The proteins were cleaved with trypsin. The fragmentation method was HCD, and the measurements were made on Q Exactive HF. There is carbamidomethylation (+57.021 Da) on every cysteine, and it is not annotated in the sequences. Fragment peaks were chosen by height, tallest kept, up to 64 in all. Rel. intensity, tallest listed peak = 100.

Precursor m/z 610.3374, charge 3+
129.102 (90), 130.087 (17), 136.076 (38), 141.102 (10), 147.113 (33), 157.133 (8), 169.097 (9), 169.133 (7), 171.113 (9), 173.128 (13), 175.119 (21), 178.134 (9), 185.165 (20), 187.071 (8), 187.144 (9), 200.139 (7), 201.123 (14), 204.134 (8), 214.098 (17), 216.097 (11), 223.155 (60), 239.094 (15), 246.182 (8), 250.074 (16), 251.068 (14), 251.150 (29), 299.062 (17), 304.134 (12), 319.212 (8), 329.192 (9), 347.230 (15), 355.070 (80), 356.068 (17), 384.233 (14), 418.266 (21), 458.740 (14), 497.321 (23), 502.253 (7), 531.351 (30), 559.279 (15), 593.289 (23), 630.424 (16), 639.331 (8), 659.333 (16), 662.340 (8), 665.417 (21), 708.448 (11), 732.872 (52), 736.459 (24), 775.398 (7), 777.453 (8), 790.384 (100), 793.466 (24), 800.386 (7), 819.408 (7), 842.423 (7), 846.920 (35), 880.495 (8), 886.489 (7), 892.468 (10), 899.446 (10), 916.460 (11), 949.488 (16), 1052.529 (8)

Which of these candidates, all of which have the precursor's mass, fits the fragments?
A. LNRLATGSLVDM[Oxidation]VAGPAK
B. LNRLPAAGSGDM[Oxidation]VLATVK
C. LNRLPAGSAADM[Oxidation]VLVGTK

The answer is LNRLPAAGSGDM[Oxidation]VLATVK, option B.

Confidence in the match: confident
Fragment matches:
y1: 147.11
y2: 246.18
y3: 347.23
y4: 418.27
y5: 531.35
y6: 630.42
y7: 777.45
y8: 892.47
y9: 949.49
b3: 384.23
b4: 497.32
b6: 665.42
b7: 736.46
b8: 793.47
b9: 880.50
b11: 1052.53
y1-H2O: 129.10
y1-NH3: 130.09
y4-NH3++: 201.12
b15-H2O++: 732.87
a2: 200.14
a7: 708.45
int(AGS): 216.10